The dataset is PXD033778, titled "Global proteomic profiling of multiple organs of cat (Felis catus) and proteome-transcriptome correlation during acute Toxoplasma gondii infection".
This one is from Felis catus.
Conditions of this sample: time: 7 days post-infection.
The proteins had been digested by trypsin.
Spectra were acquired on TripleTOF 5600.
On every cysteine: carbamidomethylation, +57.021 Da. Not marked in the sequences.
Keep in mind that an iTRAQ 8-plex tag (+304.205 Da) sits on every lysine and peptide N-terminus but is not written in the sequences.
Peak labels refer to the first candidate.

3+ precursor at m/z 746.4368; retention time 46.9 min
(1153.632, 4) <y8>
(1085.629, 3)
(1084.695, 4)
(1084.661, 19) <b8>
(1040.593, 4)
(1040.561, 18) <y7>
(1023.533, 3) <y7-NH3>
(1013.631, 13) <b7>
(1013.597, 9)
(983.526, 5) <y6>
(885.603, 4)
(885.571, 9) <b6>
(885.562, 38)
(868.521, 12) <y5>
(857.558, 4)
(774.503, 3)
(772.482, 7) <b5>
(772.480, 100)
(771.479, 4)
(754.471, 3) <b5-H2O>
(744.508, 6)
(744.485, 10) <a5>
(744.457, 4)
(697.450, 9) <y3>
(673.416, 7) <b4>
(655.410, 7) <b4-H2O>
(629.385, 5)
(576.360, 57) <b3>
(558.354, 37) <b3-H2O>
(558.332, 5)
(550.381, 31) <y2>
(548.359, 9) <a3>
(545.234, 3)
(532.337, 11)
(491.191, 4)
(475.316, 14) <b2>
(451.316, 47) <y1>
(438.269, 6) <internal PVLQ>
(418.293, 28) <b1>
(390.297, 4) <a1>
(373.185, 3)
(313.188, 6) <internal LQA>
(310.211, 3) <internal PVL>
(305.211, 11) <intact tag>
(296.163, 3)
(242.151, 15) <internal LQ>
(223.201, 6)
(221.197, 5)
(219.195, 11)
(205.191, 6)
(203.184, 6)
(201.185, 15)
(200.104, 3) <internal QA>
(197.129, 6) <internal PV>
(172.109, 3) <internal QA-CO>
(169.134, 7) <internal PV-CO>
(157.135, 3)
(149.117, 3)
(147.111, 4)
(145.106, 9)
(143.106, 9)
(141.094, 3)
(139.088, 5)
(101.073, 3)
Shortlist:
* LGTPVLQALGDGNFVK (99%)
Monoisotopic mass: 2236.3041 Da | Mass error: -6.9 ppm | Bond coverage: 14 of 15